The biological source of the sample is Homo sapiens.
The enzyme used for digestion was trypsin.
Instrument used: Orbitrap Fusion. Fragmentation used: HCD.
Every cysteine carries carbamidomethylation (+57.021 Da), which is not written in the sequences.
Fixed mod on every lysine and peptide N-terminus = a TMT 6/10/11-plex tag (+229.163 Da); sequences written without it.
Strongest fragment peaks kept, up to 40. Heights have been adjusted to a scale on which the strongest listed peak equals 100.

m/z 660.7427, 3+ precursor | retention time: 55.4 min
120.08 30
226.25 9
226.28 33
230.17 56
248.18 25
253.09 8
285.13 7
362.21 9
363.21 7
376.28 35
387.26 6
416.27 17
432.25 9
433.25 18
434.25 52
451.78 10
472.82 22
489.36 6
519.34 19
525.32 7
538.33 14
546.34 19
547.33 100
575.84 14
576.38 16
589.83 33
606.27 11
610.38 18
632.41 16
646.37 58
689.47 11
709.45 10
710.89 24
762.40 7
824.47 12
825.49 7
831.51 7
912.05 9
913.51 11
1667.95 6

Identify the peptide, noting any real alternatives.
  WKEFEIISLK (high, 99%)

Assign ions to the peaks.
646.37: b6++ | 230.17: cleaved tag | 376.28: y1 | 589.83: b5++ | 120.08: immonium F | 576.38: y3 | 689.47: y4 | 451.78: b3++ | 525.32: b4++ | 387.26: b2++ | 489.36: y2

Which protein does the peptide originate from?
Nesprin-2 (SYNE2, Q8WXH0), residues 1170 to 1179.

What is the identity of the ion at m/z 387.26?
The peak at m/z 387.26 is b2++: the first 2 residues (WK), charge 2+.

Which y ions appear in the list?
y1, y2, y3 and y4.

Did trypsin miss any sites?
Missed cleavage count: 1; located after K2.